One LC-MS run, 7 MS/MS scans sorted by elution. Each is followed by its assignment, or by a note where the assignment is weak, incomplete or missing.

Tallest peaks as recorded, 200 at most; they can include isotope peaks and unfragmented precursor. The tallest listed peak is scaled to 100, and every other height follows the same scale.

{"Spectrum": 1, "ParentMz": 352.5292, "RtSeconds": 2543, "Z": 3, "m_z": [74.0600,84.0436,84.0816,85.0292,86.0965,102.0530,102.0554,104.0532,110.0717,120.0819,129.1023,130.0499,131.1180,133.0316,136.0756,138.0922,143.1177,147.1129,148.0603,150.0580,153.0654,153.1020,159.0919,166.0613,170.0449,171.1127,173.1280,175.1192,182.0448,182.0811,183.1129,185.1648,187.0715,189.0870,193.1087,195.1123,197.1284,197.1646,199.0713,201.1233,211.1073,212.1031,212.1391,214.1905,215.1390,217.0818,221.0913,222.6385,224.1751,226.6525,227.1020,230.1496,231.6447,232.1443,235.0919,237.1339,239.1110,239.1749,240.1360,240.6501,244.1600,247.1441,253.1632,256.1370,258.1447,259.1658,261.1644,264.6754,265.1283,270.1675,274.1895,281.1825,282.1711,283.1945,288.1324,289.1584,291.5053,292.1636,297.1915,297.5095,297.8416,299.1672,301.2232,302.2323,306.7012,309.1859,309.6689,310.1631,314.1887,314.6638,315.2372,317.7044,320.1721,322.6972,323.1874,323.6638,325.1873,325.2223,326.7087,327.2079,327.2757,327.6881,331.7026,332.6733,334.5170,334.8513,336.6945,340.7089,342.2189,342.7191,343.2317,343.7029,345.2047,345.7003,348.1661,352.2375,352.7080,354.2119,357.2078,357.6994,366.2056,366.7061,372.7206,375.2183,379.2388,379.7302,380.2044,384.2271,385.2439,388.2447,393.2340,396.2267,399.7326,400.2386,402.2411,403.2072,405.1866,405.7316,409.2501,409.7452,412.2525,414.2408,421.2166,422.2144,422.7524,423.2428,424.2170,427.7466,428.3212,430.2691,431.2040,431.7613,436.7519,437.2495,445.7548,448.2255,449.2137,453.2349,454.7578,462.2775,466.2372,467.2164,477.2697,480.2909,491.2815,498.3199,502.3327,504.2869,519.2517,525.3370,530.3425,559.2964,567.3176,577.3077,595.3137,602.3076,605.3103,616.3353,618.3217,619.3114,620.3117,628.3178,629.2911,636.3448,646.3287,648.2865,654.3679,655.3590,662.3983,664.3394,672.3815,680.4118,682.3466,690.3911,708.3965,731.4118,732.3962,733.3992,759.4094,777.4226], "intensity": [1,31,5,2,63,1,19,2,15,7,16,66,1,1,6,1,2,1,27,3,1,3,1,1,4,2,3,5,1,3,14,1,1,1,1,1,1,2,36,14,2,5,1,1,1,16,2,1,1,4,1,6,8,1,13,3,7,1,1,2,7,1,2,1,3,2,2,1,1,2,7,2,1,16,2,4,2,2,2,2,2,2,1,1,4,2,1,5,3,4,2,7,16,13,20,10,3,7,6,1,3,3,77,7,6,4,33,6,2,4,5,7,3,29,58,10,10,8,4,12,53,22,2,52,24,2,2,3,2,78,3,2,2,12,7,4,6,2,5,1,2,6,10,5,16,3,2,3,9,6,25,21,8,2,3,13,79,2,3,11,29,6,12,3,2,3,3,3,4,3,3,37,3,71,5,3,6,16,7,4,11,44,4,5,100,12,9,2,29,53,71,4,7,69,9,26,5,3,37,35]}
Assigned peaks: y1 +R = 175.12, y4 +SSK = 477.27, y7 +GVG = 690.39, y7++ = 345.70, b2 +SL = 201.12, b4 +YG = 421.22, b6 +VG = 577.31, b7 +S = 664.34, y6-NH3 = 616.34, y7-H2O = 672.38, y7-H2O++ = 336.69, b2-H2O = 183.11, b4-H2O = 403.21, b6-H2O = 559.30, b7-H2O = 646.33, a2 = 173.13, immonium K-NH3 = 84.08, immonium L/I = 86.10, immonium Y = 136.08
Top hit: SLYGVGSSKR with an M+2 precursor (confidence 65%)
Neutral mass: 1054.566 Da (M+2 peak)

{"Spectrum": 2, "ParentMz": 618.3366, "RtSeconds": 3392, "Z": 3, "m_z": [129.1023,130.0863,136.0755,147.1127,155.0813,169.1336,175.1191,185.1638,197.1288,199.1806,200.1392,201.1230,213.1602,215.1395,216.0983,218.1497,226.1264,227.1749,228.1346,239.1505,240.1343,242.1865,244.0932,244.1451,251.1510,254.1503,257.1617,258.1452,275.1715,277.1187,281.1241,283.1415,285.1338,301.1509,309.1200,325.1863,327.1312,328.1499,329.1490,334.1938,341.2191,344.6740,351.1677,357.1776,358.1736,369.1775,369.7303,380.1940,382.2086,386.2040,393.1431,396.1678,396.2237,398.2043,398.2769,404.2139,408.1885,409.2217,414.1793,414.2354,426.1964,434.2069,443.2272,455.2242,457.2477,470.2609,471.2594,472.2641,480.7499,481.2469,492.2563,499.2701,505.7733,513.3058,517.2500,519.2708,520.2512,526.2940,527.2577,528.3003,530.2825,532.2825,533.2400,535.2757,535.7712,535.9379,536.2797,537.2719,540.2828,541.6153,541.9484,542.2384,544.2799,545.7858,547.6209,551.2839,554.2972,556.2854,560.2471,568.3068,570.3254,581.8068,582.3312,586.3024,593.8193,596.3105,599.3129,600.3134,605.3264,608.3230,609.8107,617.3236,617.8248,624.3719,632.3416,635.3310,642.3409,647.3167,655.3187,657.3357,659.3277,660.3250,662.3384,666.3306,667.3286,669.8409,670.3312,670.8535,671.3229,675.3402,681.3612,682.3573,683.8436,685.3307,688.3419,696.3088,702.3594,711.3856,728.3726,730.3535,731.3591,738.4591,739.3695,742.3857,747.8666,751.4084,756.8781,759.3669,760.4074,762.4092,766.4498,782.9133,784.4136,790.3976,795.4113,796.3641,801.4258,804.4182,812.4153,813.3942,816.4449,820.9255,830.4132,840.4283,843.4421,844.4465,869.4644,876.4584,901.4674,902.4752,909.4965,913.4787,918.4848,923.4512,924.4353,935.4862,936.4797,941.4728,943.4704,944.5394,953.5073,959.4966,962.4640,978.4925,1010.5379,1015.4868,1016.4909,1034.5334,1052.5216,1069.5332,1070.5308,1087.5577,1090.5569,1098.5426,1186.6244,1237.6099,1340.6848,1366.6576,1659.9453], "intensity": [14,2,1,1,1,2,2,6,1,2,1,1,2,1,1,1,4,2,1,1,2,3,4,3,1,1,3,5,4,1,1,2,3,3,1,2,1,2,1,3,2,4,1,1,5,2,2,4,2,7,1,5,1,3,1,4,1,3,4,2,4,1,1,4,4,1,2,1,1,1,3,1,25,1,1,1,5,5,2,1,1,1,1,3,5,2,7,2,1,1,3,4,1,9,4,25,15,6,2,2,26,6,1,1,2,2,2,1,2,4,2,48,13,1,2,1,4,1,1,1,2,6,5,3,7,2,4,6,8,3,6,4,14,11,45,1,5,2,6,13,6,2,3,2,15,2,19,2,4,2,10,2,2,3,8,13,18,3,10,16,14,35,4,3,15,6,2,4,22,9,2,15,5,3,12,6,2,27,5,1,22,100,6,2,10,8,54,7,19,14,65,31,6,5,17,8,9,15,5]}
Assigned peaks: y1 +K = 147.11, y2 +Q = 275.17, y3 +E = 404.21, y4 +F = 551.28, y5 +H = 688.34, y5++ = 344.67, y6 +I = 801.43, y8 +GT = 959.50, y9 +Q = 1087.56, y9++ = 544.28, y10 +V = 1186.62, y10++ = 593.82, y11++ +P = 642.34, y12 +G = 1340.68, y12++ = 670.85, y13++ +D = 728.37, y14++ +G = 756.88, y15++ +K = 820.93, y15+++ = 547.62, b2 +VL = 213.16, b4 +KG = 398.28, b5 +D = 513.31, b6 +G = 570.33, b7++ +P = 334.19, b8 +V = 766.45, y1-H2O = 129.10, y1-NH3 = 130.09, y2-H2O = 257.16, y2-NH3 = 258.15, y3-H2O = 386.20, y5-H2O = 670.33, y5-NH3 = 671.32, y7-NH3++ = 443.23, y9-H2O = 1069.53, y9-NH3 = 1070.53, y9-H2O++ = 535.28, y9-NH3++ = 535.77, y12-NH3++ = 662.34, y14-H2O++ = 747.87, y15-NH3++ = 812.42, b7-H2O++ = 325.19, a2 = 185.16, int. GP = 155.08, int. PV-CO = 169.13, int. PV = 197.13, int. VQ-CO = 200.14, int. TI = 215.14, int. VQ = 228.13, int. LK = 242.19, int. IH = 251.15, int. GPV = 254.15, int. FE = 277.12, int. HF = 285.13, int. KGD = 301.15, int. GDGP = 327.13, int. KGDG = 358.17, int. DGPV = 369.18, int. GPVQ = 382.21, int. HFE-H2O = 396.17, int. GTIH = 409.22, int. HFE = 414.18, int. LKGD = 414.24, int. TIHF = 499.27, int. HFEQ = 542.24
Top hit: VLKGDGPVQGTIHFEQK (confidence 99%)
Precursor mass error: +2.0 ppm | Neutral mass: 1851.988 Da | Cleavage: one end was not made by the enzyme

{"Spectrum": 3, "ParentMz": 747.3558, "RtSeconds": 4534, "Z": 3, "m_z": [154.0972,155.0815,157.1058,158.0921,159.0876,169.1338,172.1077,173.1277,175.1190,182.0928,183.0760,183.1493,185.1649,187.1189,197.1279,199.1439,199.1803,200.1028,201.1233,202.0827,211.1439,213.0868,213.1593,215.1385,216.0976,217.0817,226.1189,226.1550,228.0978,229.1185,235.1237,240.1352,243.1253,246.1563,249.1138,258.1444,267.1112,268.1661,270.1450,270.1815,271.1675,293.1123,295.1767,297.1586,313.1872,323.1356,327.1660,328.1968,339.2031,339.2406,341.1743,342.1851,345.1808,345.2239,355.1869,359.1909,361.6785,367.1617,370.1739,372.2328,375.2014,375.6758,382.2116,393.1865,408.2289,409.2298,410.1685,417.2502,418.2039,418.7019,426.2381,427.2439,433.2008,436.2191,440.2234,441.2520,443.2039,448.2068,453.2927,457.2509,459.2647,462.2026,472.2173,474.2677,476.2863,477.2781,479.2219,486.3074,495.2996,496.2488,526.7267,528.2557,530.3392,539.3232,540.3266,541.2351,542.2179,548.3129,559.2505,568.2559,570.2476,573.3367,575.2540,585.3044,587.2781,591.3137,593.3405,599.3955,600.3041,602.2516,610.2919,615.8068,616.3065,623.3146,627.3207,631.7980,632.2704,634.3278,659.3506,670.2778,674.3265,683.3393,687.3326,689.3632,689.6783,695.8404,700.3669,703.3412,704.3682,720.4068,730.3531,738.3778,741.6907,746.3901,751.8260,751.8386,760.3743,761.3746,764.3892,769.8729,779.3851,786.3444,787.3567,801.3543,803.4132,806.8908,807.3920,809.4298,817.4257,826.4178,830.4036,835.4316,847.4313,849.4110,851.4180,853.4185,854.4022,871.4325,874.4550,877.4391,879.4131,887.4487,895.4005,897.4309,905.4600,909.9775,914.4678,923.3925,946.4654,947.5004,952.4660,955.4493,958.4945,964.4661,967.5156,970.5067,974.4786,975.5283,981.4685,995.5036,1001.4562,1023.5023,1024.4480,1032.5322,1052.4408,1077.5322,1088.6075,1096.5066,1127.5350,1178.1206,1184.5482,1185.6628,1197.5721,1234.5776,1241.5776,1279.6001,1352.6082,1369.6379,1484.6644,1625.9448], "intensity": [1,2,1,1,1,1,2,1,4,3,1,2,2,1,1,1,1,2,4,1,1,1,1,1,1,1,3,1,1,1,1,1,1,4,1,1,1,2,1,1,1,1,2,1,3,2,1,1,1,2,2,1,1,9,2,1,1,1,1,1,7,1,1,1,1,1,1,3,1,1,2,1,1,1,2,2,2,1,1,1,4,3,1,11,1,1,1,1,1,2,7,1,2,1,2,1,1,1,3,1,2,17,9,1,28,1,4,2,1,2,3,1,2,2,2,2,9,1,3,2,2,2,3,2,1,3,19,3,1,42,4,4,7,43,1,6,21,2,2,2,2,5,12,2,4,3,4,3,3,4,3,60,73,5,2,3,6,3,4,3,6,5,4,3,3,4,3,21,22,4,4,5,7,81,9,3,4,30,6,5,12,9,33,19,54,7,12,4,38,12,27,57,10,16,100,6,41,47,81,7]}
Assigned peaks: y1 +R = 175.12, y3 +GL = 345.22, y4 +E = 474.27, y5 +V = 573.34, y6 +F = 720.41, y7 +D = 835.43, y8 +E = 964.47, y9 +Y = 1127.54, y10 +G = 1184.55, y11 +G = 1241.58, y12 +Q = 1369.64, y13 +D = 1484.66, y14++ +K = 806.89, b2 +QA = 200.10, b3 +I = 313.19, b8 = 871.43, b8++ = 436.22, y1-NH3 = 158.09, y3-NH3 = 328.20, y7-H2O = 817.43, y8-H2O = 946.47, y12-NH3 = 1352.61, y17-H2O++ = 955.45, b2-H2O = 182.09, b2-NH3 = 183.08, b3-H2O = 295.18, b4-H2O = 382.21, b5-H2O = 496.25, b6-H2O = 610.29, b8-H2O = 853.42, b8-NH3 = 854.40, b9-H2O = 981.47, b11-NH3 = 1096.51, b14-H2O++ = 751.84, a2 = 172.11, precursor-NH3+++ = 741.69, int. IS-CO = 173.13, int. IS = 201.12, int. SN = 202.08, int. VE = 229.12, int. YE = 293.11, int. NNKD = 472.22, y14++ iso1 = 807.39
Top hit: QAISNNKDQGGYEDFVEGLR (confidence 99%)
Precursor mass error: -2.2 ppm | Neutral mass: 2239.046 Da | Cleavage: one end was not made by the enzyme

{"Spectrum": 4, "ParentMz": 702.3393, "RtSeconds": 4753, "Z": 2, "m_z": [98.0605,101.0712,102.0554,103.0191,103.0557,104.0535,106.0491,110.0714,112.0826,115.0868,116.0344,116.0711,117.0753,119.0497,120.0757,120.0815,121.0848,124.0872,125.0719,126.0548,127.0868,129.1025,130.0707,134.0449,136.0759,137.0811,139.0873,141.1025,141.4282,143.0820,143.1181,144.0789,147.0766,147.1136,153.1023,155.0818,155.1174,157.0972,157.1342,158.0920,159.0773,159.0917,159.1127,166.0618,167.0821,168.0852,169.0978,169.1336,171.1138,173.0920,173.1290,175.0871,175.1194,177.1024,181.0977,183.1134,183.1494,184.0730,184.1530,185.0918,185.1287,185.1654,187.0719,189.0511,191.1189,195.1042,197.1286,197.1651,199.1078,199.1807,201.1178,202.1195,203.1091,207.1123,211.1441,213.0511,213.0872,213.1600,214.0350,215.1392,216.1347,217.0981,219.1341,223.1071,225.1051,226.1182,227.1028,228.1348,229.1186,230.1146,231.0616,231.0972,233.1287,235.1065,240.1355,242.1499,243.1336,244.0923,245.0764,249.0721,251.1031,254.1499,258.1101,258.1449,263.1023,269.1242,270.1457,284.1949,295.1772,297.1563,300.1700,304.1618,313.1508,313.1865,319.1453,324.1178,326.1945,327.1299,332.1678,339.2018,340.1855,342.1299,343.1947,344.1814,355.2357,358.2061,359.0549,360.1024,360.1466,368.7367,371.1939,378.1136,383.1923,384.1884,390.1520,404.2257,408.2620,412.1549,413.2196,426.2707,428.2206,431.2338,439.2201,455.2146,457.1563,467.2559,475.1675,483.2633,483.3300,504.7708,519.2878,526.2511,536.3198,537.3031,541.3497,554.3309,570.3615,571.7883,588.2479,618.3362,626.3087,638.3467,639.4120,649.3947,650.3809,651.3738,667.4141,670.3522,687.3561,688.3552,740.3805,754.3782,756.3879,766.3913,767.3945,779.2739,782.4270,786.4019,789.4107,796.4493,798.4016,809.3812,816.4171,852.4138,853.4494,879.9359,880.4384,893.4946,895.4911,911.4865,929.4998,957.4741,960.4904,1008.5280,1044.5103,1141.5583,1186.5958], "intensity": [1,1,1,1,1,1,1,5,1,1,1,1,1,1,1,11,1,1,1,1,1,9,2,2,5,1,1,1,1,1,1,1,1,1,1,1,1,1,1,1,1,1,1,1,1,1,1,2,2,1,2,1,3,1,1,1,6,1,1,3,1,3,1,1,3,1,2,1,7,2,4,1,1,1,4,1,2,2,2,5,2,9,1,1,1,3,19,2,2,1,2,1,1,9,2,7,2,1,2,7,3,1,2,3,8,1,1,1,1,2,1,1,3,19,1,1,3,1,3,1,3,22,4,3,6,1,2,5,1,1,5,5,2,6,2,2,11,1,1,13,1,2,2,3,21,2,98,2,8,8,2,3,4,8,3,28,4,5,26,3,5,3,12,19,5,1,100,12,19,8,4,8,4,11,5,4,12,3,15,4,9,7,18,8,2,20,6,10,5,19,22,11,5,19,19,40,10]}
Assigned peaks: y1 +D = 134.04, y2 +D = 249.07, y3 +E = 378.11, y4 +P = 475.17, y5 +L = 588.25, y8 +KIQ = 957.47, y9 +S = 1044.51, y10 +P = 1141.56, b2 +FD = 263.10, b3 +P = 360.15, b7 = 816.42, b8 +L = 929.50, y1-H2O = 116.03, y2-H2O = 231.06, y3-H2O = 360.10, y4-H2O = 457.16, b6-H2O = 670.35, b7-H2O = 798.40, b8-H2O = 911.49, b9-H2O = 1008.53, b9-H2O++ = 504.77, a2 = 235.11, int. PSK-H2O = 295.18, int. PSK = 313.19, int. PED-H2O = 324.12, int. QLP = 339.20, int. LPE = 340.19, int. PED = 342.13, int. PSKI = 426.27, int. LPED = 455.21, int. KIQL = 483.33, int. PSKIQ = 554.33, int. PSKIQL = 667.41, immonium Q = 101.07, immonium E = 102.06, immonium F = 120.08, immonium F iso1 = 121.08
Top hit: FDPSKIQLPEDD (confidence 99%)
Precursor mass error: +1.7 ppm | Neutral mass: 1402.664 Da | Cleavage: one end was not made by the enzyme

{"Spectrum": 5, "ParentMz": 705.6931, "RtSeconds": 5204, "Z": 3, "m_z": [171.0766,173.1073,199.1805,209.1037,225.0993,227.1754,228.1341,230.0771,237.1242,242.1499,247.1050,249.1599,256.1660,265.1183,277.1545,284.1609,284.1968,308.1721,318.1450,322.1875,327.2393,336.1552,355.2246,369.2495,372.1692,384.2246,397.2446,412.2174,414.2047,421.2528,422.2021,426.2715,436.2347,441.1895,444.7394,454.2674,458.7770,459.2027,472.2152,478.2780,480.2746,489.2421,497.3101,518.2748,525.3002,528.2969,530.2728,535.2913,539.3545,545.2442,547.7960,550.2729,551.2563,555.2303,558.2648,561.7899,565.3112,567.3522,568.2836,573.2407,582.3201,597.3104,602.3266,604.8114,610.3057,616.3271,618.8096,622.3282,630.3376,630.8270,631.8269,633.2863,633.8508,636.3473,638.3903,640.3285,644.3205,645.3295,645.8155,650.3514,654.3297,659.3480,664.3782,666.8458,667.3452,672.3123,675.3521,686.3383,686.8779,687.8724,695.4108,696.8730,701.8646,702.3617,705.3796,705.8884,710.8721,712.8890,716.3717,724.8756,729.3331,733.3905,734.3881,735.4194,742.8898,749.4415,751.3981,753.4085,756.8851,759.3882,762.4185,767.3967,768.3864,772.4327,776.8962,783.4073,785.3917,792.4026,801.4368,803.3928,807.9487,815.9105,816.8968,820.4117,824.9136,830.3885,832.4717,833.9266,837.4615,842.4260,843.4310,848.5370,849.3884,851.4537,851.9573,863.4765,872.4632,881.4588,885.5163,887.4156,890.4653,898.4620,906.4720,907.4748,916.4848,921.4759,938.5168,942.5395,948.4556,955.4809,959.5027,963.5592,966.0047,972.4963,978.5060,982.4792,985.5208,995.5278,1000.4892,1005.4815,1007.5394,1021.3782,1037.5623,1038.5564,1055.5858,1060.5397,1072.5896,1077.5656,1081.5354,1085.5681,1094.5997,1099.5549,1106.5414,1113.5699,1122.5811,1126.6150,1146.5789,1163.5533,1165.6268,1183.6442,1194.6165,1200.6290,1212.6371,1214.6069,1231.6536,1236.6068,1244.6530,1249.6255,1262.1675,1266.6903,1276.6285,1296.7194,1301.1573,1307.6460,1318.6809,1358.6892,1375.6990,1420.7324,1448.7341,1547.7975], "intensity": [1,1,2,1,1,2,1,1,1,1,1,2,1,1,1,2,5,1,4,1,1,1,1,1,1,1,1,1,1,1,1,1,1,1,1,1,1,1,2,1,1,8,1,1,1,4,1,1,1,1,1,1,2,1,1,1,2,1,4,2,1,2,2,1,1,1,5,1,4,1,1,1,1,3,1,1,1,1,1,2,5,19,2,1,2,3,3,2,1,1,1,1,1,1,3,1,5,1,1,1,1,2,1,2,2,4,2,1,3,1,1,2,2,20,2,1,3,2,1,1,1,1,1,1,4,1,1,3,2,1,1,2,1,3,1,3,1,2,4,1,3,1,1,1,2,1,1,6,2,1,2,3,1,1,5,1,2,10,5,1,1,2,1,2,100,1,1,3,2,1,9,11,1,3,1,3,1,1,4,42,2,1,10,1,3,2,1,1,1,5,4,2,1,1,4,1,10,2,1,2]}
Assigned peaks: y2 +NN = 247.11, y5 +HAI = 568.28, y6 +V = 667.35, y8 +GI = 837.46, y9 +T = 938.52, y10 +G = 995.53, y11 +V = 1094.60, y11++ = 547.80, y12 +H = 1231.65, y12++ = 616.33, y13 +S = 1318.68, y14++ +F = 733.39, y15++ +S = 776.90, y16++ +N = 833.93, y17++ +L = 890.47, b3 +ATY = 336.16, b14 = 1448.73, b14++ = 724.88, b15 +V = 1547.80, y2-NH3 = 230.08, y4-NH3 = 414.20, y5-NH3 = 551.26, y9-NH3 = 921.48, y10-NH3 = 978.51, y11-NH3 = 1077.57, y15-NH3++ = 768.39, y16-H2O++ = 824.91, y17-H2O++ = 881.46, b3-H2O = 318.15, b6-NH3 = 633.29, a14 = 1420.73
Top hit: ATYLNSFSHVGTGIVHAINN (confidence 90%)
Precursor mass error: +1.4 ppm | Neutral mass: 2114.057 Da | Cleavage: one end was not made by the enzyme

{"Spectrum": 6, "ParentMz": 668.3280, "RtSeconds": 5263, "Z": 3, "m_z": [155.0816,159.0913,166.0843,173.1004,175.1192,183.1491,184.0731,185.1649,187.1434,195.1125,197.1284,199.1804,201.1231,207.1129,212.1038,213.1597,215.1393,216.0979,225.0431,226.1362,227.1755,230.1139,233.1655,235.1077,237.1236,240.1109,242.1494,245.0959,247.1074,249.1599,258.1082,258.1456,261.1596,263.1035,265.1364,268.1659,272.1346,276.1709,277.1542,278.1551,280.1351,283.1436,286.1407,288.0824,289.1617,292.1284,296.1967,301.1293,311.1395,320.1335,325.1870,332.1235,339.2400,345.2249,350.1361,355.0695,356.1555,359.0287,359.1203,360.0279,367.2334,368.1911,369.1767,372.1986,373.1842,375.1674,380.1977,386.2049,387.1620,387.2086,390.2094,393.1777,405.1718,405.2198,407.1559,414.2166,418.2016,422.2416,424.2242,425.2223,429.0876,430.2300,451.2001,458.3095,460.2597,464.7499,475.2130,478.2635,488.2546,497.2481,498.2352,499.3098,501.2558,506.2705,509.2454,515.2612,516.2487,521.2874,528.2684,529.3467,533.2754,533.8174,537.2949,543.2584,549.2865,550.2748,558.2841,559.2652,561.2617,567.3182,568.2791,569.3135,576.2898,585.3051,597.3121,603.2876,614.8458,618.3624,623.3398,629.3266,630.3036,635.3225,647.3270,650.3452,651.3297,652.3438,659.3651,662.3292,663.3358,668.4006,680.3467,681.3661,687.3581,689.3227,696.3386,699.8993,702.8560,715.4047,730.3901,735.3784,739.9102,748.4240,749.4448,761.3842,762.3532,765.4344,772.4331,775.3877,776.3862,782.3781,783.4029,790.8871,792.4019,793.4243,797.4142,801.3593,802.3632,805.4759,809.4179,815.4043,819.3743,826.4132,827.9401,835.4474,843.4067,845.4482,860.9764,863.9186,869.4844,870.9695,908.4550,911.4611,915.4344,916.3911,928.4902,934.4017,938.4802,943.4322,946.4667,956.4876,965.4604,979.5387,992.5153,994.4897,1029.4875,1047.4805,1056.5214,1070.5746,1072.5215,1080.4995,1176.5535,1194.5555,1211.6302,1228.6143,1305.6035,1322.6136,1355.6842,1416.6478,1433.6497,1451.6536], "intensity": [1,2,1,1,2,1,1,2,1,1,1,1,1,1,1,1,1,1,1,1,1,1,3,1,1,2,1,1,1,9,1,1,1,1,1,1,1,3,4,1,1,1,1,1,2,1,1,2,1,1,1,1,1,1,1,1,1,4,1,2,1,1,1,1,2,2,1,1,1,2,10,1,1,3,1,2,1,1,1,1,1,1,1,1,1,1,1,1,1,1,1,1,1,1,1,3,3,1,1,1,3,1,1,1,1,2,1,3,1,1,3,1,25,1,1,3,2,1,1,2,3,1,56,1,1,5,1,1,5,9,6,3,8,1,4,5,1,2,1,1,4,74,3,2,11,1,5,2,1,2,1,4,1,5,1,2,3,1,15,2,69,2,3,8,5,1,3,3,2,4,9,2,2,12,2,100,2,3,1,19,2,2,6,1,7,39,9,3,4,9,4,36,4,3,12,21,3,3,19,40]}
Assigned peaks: y1 +R = 175.12, y2 +N = 289.16, y3 +T = 390.21, y4 +W = 576.29, y5 +A = 647.33, y6 +D = 762.35, y7 +G = 819.37, y8 +D = 934.40, y9 +L = 1047.48, y10 +F = 1194.56, y11 +Q = 1322.61, y12 +E = 1451.65, y14++ +FK = 863.92, b2 +IY = 277.15, b3 +F = 424.22, b5 +KE = 681.37, b6 +Q = 809.42, b7 +F = 956.49, y2-NH3 = 272.13, y3-H2O = 372.20, y3-NH3 = 373.18, y4-H2O = 558.28, y4-NH3 = 559.27, y4-NH3++ = 280.14, y5-NH3 = 630.30, y7-H2O = 801.36, y8-H2O = 916.39, y10-H2O = 1176.55, y12-H2O = 1433.65, b7-H2O = 938.48, a2 = 249.16, a7 = 928.49, precursor-H2O+++ = 662.33, int. TN = 216.10, int. EQ-CO = 230.11, int. FL-CO = 233.17, int. EQ = 258.11, int. KE = 258.15, int. FL = 261.16, int. FK = 276.17, int. YF-CO = 283.14, int. LDG = 286.14, int. DGD = 288.08, int. YF = 311.14, int. DGDA = 359.12, int. KEQ-H2O = 368.19, int. KEQ = 386.20, int. FKEQ = 533.28, int. YFKE = 568.28, immonium W = 159.09, b2 iso1 = 278.16
Top hit: IYFKEQFLDGDAWTNR (confidence 99%)
Precursor mass error: +1.8 ppm | Neutral mass: 2001.962 Da | Cleavage: one end was not made by the enzyme

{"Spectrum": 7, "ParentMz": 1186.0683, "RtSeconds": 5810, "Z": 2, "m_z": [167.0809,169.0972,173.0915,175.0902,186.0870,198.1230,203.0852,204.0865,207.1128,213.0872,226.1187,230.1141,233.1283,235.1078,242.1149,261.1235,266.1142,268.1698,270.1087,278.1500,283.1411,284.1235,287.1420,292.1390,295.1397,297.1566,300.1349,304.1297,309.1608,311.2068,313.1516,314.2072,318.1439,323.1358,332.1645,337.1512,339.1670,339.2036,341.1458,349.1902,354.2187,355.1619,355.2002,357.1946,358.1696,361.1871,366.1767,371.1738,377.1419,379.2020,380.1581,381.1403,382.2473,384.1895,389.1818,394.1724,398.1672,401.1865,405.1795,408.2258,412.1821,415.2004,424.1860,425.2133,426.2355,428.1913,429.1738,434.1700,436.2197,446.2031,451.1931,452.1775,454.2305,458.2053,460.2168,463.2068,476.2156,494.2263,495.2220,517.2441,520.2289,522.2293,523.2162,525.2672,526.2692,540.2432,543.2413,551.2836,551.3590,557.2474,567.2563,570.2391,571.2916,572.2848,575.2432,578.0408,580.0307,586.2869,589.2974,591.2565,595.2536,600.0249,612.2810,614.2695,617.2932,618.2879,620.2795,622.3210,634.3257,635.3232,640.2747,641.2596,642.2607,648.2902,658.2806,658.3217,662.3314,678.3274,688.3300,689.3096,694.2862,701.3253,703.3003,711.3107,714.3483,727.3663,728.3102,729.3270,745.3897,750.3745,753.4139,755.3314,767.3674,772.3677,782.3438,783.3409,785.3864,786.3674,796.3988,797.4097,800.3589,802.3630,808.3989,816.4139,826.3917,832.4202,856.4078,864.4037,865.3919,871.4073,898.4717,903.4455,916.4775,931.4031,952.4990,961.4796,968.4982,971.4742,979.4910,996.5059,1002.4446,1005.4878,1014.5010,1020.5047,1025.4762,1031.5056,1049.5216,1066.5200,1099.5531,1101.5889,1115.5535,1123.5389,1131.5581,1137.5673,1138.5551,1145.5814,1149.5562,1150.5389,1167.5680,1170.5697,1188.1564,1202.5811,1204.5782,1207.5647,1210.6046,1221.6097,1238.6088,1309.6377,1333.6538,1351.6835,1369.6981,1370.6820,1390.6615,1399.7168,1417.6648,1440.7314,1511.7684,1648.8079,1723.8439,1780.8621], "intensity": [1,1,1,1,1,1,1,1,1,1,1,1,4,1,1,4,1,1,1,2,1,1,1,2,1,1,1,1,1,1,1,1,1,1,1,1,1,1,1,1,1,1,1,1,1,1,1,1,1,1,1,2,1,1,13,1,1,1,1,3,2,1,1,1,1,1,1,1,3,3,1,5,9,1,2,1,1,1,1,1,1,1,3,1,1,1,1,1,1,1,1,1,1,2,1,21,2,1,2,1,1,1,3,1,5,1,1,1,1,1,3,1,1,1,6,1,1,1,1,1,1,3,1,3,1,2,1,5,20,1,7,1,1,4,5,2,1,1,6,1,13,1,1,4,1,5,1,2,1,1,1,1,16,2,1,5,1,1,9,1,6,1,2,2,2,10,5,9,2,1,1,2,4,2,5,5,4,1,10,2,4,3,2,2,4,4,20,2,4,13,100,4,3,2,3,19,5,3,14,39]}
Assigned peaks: y7 = 753.41, y8 +Y = 916.48, y9 +D = 1031.51, y13 = 1369.70, y14 +A = 1440.73, y15 +A = 1511.77, y17 +PD = 1723.84, y18 +G = 1780.86, b2 +MA = 203.09, b3 +P = 300.13, b4 +Y = 463.21, b5 +Q = 591.26, b6 +G = 648.29, b9 +PDA = 931.40, b10 +A = 1002.44, y8-H2O = 898.47, y13-H2O = 1351.68, b7-NH3 = 728.31, b17-NH3++ = 865.39, b20-H2O++ = 1025.48, a2 = 175.09, int. AP = 169.10, int. TA = 173.09, int. QG = 186.09, int. SF-CO = 207.11, int. PD = 213.09, int. APG = 226.12, int. PY-CO = 233.13, int. SF = 235.11, int. PY = 261.12, int. GPD = 270.11, int. QGP = 283.14, int. PDA = 284.12, int. AAPG = 297.16, int. PGAL = 339.20, int. GPDA = 341.15, int. PDAA = 355.16, int. PYQ = 389.18, int. QGPD = 398.17, int. PYQG = 446.20, int. PGALD = 454.23, int. APYQ = 460.22, int. DYKS = 494.23, int. YKSF = 526.27, int. PGALDY = 617.29, int. PYQGPD = 658.28, b2 iso1 = 204.09
Top hit: MAPYQGPDAAPGALDYKSFSTAL (confidence 90%)
Precursor mass error: +0.8 ppm | Neutral mass: 2370.122 Da | Cleavage: one end was not made by the enzyme

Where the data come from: Organism(s): Mus musculus. Conditions of this sample: strain: CBB6F1; material: mandible (dentary); genotype: wild type; treatment: post-mortem at 21 °C; time: 24 h post-mortem. Digestion of the proteins employed trypsin. The experiment used Q Exactive as its mass spectrometer.